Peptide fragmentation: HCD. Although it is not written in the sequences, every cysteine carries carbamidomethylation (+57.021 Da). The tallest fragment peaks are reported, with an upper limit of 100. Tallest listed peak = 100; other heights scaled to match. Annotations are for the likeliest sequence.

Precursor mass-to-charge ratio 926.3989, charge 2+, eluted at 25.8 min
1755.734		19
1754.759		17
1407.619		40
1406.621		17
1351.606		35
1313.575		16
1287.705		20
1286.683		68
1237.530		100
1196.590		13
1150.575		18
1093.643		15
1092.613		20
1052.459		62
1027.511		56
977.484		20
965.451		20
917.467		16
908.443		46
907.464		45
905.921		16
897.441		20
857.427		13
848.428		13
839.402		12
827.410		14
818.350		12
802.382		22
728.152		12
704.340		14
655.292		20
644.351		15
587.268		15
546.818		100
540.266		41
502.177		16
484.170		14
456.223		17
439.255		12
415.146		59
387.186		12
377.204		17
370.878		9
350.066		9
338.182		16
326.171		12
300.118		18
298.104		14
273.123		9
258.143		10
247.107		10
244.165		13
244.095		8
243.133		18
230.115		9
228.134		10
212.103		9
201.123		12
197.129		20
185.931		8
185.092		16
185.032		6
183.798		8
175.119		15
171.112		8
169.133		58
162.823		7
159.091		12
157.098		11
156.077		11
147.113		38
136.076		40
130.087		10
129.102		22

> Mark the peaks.
m/z 147.113: y1
m/z 377.204: y3
m/z 540.266: y4
m/z 655.292: y5
m/z 818.350: y6
m/z 1052.459: y8
m/z 1237.530: y10
m/z 1754.759: y15
m/z 185.092: b2
m/z 300.118: b3
m/z 415.146: b4
m/z 502.177: b5
m/z 129.102: y1-H2O
m/z 130.087: y1-NH3
m/z 258.143: y2-H2O
m/z 484.170: b5-H2O
m/z 157.098: a2
m/z 136.076: immonium Y

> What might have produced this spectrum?
1) PSDDSLGQSFYDYTEK, confident, 99%

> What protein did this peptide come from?
Sorting nexin-27 (SNX27, Q96L92), residues 145 to 160.

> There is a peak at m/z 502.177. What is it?
m/z 502.177 represents b5, namely the first 5 residues (PSDDS), charge 1+.